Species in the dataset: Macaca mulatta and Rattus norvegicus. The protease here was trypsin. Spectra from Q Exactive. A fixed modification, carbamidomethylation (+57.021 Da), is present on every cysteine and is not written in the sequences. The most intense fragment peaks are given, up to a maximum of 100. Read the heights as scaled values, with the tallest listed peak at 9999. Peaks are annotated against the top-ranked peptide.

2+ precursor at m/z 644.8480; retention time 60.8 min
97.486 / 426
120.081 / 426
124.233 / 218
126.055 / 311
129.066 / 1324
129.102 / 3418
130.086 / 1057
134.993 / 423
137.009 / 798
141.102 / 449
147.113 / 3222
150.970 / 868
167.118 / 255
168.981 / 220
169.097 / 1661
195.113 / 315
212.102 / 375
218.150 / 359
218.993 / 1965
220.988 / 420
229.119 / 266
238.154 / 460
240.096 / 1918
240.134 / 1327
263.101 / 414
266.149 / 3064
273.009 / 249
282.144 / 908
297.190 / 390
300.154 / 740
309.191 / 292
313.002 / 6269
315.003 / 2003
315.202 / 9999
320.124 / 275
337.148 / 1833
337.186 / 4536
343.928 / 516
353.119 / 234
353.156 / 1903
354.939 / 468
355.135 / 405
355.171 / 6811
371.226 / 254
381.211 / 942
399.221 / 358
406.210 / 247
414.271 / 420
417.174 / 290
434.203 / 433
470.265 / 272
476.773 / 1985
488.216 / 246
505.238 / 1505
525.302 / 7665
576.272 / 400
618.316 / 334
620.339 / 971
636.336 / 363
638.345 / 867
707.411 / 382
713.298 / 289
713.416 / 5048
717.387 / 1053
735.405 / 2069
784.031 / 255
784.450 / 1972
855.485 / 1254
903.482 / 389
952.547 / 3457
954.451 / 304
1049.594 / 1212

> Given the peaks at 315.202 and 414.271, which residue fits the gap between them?
With a residue mass of 99.068, valine (V) matches the gap of 99.069.

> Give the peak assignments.
147.11: y1 +K
218.15: y2 +A
315.20: y3 +P
414.27: y4 +V
713.42: y7 +PTT
784.45: y8 +A
855.49: y9 +A
952.55: y10 +P
476.77: y10++
1049.59: y11 +P
525.30: y11++
240.10: b2 +[Gln->pyro-Glu]-QQ
337.15: b3 +P
434.20: b4 +P
505.24: b5 +A
576.27: b6 +A
129.10: y1-H2O
130.09: y1-NH3
297.19: y3-H2O
320.12: b3-NH3
417.17: b4-NH3
488.22: b5-NH3
212.10: a2
406.21: a4
636.34: prec-NH3++
141.10: internal PA-CO
167.12: internal PP-CO
169.10: internal PA
195.11: internal PP
240.13: internal PAA
266.15: internal PPA
282.14: internal PTT-H2O
300.15: internal PTT
337.19: internal PPAA
399.22: internal PTTV

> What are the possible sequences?
[Gln->pyro-Glu]-QQPPAAPTTVPAK (prob. 0.99)

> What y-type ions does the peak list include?
y1, y2, y3, y4, y7, y8, y9, y10 and y11.

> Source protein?
BM88 antigen (EGK_05829, A0A8J8Y4J7, Macaca mulatta), residues 49 to 61.

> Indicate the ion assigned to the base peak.
That's y3 at m/z 315.202, in other words the last 3 residues (PAK), charge 1+.